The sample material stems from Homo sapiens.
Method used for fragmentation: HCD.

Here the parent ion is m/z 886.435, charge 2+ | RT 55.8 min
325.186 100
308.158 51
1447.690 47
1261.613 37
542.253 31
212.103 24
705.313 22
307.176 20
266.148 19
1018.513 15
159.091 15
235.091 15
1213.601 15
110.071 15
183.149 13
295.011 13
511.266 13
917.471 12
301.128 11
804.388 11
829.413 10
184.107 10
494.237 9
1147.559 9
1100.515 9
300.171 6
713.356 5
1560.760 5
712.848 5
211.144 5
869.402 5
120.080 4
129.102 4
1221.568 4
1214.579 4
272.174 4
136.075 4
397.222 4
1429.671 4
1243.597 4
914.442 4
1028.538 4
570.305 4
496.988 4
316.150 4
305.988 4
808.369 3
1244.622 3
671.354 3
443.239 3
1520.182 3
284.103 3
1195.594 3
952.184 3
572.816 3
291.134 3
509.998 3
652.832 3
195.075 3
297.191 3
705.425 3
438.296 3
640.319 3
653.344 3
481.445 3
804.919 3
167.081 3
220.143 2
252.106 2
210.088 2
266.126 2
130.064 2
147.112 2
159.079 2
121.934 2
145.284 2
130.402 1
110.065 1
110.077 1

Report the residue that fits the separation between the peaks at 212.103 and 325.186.
The match is leucine or isoleucine (L/I): gap 113.083, residue mass 113.084.

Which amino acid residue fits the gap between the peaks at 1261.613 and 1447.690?
The interval measures 186.077 and matches tryptophan (W), residue mass 186.079.

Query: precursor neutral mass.
That works out to 1770.855 Da: (m/z − 1.00728) × 2.

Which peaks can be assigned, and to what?
y2 = 235.091, y5 = 542.253, y6 = 705.313, y7 = 804.388, y8 = 917.471, y9 = 1018.513, y10 = 1147.559, y11 = 1261.613, y12 = 1447.690, y13 = 1560.760, y14 2+ = 829.413, b2 = 212.103, b3 = 325.186, b4 = 511.266, b12 2+ = 712.848, y11-H2O = 1243.597, y12-H2O = 1429.671, b2-NH3 = 195.075, b3-H2O = 307.176, b3-NH3 = 308.158, b4-NH3 = 494.237, b10-NH3 = 1213.601, a2 = 184.107, a3 = 297.191, internal-PI-CO = 183.149, internal-PI = 211.144, internal-IW-CO = 272.174, internal-IW = 300.171, internal-WN = 301.128, internal-PIW = 397.222, imm. H = 110.071, imm. Y = 136.075, imm. W = 159.091, b12 2+ M+1 = 713.356

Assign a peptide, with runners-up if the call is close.
NPIWNETLVYHGITD
Reliability: 99%
Competing matches: none

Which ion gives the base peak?
At m/z 325.186 the ion is b3, which denotes the first 3 residues (NPI), charge 1+.

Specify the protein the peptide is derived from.
Rabphilin-3A (RPH3A, Q9Y2J0), residues 456 to 470.